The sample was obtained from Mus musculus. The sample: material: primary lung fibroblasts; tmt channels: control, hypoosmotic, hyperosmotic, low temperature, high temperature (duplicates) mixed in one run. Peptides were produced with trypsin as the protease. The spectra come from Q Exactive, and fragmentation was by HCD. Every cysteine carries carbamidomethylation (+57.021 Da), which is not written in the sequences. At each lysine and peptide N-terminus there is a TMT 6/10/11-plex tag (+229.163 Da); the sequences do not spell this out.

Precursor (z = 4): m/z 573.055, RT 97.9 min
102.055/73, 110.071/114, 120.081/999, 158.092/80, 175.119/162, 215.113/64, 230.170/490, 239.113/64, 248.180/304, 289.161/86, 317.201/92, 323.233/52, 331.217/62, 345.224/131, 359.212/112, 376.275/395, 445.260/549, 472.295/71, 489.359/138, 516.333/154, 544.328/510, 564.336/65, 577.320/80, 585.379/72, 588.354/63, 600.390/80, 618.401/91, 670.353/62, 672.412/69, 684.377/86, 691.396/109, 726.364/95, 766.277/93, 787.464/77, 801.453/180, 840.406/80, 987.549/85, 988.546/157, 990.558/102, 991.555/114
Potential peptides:
1. SQVFSTAADGQTQVEIK plus a sodium ion in place of a proton (+21.982 Da), site not determined (90%)
Observed mass: 2288.191 Da
Fragment assignments: 376.275 [y1] | 489.359 [y2] | 618.401 [y3] | 670.353 [y10++] | 317.201 [b1] | 445.260 [b2] | 544.328 [b3] | 691.396 [b4] | 600.390 [y3-H2O] | 516.333 [a3] | 102.055 [imm E] | 120.081 [imm F] | 230.170 [whole tag]